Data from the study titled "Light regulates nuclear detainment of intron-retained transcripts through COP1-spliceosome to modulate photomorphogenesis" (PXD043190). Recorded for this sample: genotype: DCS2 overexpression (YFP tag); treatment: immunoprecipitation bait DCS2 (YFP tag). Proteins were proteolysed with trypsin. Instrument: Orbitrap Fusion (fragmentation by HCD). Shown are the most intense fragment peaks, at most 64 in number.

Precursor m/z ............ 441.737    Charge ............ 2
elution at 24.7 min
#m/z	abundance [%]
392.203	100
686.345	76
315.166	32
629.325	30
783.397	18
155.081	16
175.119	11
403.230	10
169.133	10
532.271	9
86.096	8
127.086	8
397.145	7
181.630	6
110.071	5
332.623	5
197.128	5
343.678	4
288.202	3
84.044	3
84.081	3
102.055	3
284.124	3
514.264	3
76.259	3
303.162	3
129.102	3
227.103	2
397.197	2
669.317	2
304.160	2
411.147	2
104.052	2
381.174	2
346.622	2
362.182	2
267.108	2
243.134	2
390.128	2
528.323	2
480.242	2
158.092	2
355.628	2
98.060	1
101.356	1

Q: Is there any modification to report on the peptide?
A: No, there is none to report.

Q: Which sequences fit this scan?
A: VPGPEVER
Estimated confidence: high

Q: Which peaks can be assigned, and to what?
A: y7^2 = 392.203; y6 = 686.345; y5^2 = 315.166; y5 = 629.325; y7 = 783.397; int. PG = 155.081; y1 = 175.119; y3 = 403.230; a2 = 169.133; y4 = 532.271; int. PG-28 = 127.086; b2 = 197.128; y6^2 = 343.678; immonium E-18 = 84.044; immonium E = 102.055; int. GPE = 284.124; y4-18 = 514.264; int. PE = 227.103; y6-17 = 669.317; y2 = 304.160; int. PGPE = 381.174; b5 = 480.242; y1-17 = 158.092

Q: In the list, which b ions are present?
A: b2 and b5.